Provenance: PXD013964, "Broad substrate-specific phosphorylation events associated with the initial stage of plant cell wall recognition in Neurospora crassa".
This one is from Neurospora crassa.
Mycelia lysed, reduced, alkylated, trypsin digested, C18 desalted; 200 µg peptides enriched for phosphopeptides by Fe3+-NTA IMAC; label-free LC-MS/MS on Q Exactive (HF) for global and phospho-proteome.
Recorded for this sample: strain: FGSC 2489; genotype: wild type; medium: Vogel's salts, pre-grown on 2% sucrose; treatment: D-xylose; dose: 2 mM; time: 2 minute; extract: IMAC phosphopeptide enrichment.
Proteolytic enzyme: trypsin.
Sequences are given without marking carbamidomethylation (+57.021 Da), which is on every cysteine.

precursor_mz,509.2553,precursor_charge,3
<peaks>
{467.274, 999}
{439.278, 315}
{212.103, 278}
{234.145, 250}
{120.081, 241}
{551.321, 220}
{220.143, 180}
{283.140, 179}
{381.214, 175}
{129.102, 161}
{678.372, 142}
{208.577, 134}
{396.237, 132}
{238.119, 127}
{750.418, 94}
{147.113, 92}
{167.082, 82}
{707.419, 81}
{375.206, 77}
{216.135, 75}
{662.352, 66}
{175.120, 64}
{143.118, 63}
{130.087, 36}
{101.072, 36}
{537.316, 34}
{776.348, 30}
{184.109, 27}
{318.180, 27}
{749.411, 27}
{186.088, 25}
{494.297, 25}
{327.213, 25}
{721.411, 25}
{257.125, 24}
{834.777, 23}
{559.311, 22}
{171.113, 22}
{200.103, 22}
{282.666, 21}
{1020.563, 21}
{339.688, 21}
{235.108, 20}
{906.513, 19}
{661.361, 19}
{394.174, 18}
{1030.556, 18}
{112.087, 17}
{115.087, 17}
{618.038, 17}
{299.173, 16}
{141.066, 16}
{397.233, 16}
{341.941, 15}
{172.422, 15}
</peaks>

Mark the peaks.
101.07 is Imm-Q, 112.09 is Imm-R-NH3, 120.08 is b2-NH3²⁺, 129.10 is y1-H2O, 130.09 is y1-NH3, 143.12 is int. VA-CO, 147.11 is y1, 171.11 is int. VA, 184.11 is int. PN-CO, 186.09 is int. NA, 200.10 is int. AQ, 212.10 is int. PN, 216.14 is y2-H2O, 234.15 is y2, 235.11 is int. FS, 257.13 is int. AQG, 282.67 is b6-H3PO4²⁺, 283.14 is int. APN, 299.17 is int. QGL, 318.18 is int. GLF, 327.21 is b3, 339.69 is b7-H3PO4²⁺, 375.21 is b8-H3PO4²⁺, 381.21 is y3, 396.24 is b4-H3PO4, 467.27 is b5-H3PO4, 494.30 is y4, 551.32 is y5, 661.36 is y6-H2O, 662.35 is y6-NH3, 678.37 is b7-H3PO4, 749.41 is b8-H3PO4, 750.42 is y7, 776.35 is b7

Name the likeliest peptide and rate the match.
RVAS(+79.97)APNAQGLFSK
Conf.: 0.99

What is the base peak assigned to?
What appears at m/z 467.274 is b5-H3PO4, namely the first 5 residues (RVASA), charge 1+ after loss of phosphoric acid.

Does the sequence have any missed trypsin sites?
Yes; the enzyme missed 1, after R1.

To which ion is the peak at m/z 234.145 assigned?
The ion at m/z 234.145 is y2, corresponding to the last 2 residues (SK), charge 1+.